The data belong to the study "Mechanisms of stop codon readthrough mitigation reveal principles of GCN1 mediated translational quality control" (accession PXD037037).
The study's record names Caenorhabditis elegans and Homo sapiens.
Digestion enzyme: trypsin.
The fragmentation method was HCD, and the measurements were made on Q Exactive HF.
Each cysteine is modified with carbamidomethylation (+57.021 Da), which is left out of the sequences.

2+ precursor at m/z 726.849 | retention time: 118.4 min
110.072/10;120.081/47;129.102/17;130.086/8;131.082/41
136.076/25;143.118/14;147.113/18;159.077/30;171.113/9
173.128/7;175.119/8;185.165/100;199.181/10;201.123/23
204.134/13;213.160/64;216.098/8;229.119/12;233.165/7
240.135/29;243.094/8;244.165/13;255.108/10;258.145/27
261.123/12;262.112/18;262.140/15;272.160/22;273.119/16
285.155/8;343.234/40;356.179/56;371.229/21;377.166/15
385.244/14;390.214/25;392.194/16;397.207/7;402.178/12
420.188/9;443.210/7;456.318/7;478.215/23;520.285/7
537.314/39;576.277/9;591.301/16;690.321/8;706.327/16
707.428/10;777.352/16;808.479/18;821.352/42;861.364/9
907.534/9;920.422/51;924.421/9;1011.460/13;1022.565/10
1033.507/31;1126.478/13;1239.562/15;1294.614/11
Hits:
1. SAGGFLVDDLTDDK, probability 0.99
Mods: none
Formula: C62H97N15O25
Intensity explained: 36%
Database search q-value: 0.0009
Observed mass: 1451.683 Da
Stretches of unproven order: S1-A2
Peak annotations:
ion	m/z
imm F	120.08
y1-H2O	129.10
y1-NH3	130.09
a2	131.08
y1	147.11
b2	159.08
b3	216.10
b4-H2O	255.11
y2	262.14
b4	273.12
y3	377.17
a5	392.19
b5-H2O	402.18
b5	420.19
y4	478.22
y5	591.30
y6	706.33
y7	821.35
y8	920.42
y9	1033.51
y12	1294.61